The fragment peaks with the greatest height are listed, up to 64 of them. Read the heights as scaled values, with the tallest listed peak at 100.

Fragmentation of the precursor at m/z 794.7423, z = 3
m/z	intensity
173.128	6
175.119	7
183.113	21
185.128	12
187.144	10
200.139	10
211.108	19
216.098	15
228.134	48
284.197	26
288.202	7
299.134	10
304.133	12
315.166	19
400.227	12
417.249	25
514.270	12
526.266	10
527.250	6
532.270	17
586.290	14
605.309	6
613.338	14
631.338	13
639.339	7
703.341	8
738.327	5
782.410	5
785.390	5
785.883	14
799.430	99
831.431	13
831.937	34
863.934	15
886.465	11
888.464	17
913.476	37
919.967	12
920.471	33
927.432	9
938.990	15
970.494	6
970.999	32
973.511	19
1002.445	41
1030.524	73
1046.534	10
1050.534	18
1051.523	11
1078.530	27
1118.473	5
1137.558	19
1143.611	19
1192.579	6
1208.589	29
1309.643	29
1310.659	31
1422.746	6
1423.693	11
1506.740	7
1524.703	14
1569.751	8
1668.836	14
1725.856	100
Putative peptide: LNSQTIGVM[Oxidation]ITASHNPAVDNGVK [almost certain, 99%]
Chemical formula: C100H168N30O35S; Error: +1.7 ppm; Matched intensity: 51%; Backbone bonds with an ion: 17 of 22; Measured neutral mass: 2381.205 Da; Order taken from the database: L1-N2, P16-A17, N20-K23
Fragment assignments: 417.249 is y4; 532.270 is y5; 631.338 is y6; 799.430 is y8; 400.227 is y8^2+; 913.476 is y9; 1050.534 is y10; 1137.558 is y11; 1208.589 is y12; 1309.643 is y13; 1422.746 is y14; 1569.751 is y15; 785.390 is y15^2+; 1668.836 is y16; 1725.856 is y17; 919.967 is y18^2+; 970.494 is y19^2+; 228.134 is b2; 315.166 is b3; 514.270 is y5-H2O; 613.338 is y6-H2O; 782.410 is y8-NH3; 211.108 is b2-NH3; 526.266 is b5-H2O; 527.250 is b5-NH3; 639.339 is b6-H2O; 200.139 is a2; 216.098 is SQ internal; 304.133 is GVM[Oxidation] internal

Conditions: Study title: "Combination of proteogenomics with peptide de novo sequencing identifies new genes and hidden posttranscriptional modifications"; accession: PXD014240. In terms of species, the sample is from Sordaria macrospora. The sample: strain: R19027 (wild type); genotype: wild type; genome: PRJNA391581; material: mycelium; time: 7 days; medium: BMM liquid medium; method: trypsin digestion, pH 8. Enzyme: trypsin.